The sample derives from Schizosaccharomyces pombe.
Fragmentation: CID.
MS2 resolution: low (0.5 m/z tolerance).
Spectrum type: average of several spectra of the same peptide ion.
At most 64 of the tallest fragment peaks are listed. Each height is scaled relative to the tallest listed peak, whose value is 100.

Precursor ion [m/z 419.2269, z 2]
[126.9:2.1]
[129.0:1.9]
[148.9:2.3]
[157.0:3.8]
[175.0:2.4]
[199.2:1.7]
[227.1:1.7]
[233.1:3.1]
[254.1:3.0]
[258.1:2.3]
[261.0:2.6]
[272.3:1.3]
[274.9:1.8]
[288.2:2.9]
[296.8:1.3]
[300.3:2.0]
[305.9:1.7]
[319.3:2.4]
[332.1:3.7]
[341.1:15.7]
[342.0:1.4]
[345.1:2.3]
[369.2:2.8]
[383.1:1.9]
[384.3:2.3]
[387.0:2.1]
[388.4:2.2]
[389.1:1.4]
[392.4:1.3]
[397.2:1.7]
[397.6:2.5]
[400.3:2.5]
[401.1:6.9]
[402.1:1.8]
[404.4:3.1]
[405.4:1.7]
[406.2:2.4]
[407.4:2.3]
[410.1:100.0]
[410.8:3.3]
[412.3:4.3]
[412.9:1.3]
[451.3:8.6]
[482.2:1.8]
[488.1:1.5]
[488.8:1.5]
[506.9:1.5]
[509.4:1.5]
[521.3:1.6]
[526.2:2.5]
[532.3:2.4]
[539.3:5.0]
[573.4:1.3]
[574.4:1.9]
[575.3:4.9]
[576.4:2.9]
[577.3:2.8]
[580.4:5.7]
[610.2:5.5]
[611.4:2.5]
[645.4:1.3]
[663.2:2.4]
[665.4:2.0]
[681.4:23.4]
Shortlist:
1. GVTEYLR: good, 95%
Modified residues: none
Formula: C37H60N10O12
Explained intensity: 55%
Backbone bonds with an ion: 4 of 6
Residues whose order the peaks leave open: G1-V2, L6-R7
Identified fragments:
[126.9:2.1] <unassigned>
[129.0:1.9] <unassigned>
[148.9:2.3] <unassigned>
[157.0:3.8] <unassigned>
[175.0:2.4] <unassigned>
[199.2:1.7] <unassigned>
[227.1:1.7] <unassigned>
[233.1:3.1] <unassigned>
[254.1:3.0] <unassigned>
[258.1:2.3] <b3>
[261.0:2.6] <unassigned>
[272.3:1.3] <unassigned>
[274.9:1.8] <unassigned>
[288.2:2.9] <y2>
[296.8:1.3] <unassigned>
[300.3:2.0] <unassigned>
[305.9:1.7] <unassigned>
[319.3:2.4] <unassigned>
[332.1:3.7] <unassigned>
[341.1:15.7] <y5++>
[342.0:1.4] <unassigned>
[345.1:2.3] <unassigned>
[369.2:2.8] <b4-H2O>
[383.1:1.9] <unassigned>
[384.3:2.3] <unassigned>
[387.0:2.1] <unassigned>
[388.4:2.2] <unassigned>
[389.1:1.4] <unassigned>
[392.4:1.3] <unassigned>
[397.2:1.7] <unassigned>
[397.6:2.5] <unassigned>
[400.3:2.5] <unassigned>
[401.1:6.9] <unassigned>
[402.1:1.8] <unassigned>
[404.4:3.1] <unassigned>
[405.4:1.7] <unassigned>
[406.2:2.4] <unassigned>
[407.4:2.3] <unassigned>
[410.1:100.0] <precursor-H2O++>
[410.8:3.3] <unassigned>
[412.3:4.3] <unassigned>
[412.9:1.3] <unassigned>
[451.3:8.6] <y3>
[482.2:1.8] <unassigned>
[488.1:1.5] <unassigned>
[488.8:1.5] <unassigned>
[506.9:1.5] <unassigned>
[509.4:1.5] <unassigned>
[521.3:1.6] <unassigned>
[526.2:2.5] <unassigned>
[532.3:2.4] <b5-H2O>
[539.3:5.0] <unassigned>
[573.4:1.3] <unassigned>
[574.4:1.9] <unassigned>
[575.3:4.9] <unassigned>
[576.4:2.9] <unassigned>
[577.3:2.8] <unassigned>
[580.4:5.7] <y4>
[610.2:5.5] <unassigned>
[611.4:2.5] <unassigned>
[645.4:1.3] <unassigned>
[663.2:2.4] <unassigned>
[665.4:2.0] <unassigned>
[681.4:23.4] <y5>